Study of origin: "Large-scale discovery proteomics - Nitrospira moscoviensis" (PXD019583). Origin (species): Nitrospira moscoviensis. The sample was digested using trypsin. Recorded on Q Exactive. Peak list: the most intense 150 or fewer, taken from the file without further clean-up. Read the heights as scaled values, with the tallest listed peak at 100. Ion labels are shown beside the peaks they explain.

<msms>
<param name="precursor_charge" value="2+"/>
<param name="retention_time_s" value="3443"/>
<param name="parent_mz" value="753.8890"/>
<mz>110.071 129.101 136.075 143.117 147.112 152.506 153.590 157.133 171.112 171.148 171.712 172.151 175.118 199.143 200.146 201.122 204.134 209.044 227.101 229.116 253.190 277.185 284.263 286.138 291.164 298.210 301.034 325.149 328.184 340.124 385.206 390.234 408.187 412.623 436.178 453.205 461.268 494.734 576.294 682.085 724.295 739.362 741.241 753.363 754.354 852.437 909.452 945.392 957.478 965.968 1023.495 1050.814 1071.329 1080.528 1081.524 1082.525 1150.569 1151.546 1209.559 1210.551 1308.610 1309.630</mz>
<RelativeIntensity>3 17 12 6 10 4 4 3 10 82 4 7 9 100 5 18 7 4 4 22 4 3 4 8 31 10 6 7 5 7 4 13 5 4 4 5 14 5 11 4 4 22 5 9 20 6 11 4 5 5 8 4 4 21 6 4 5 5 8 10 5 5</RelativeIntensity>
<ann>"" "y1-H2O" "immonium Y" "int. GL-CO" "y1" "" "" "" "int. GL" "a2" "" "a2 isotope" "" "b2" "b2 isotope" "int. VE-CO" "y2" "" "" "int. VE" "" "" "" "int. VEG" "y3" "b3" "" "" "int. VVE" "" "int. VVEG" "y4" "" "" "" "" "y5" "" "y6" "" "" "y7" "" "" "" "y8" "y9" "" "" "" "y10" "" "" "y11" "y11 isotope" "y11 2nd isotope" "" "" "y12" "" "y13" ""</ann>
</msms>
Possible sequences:
#1 VVVEGNGLYDAVSGK [confident, 99%]
Modifications: none; Calculated monoisotopic mass: 1505.7726 Da; Matched intensity: 73%; Source protein: Uncharacterized protein (NITMOv2_1708, A0A0K2GB04); Organism: Nitrospira moscoviensis; Observed mass: 1505.763 Da; Residues whose order the peaks leave open: none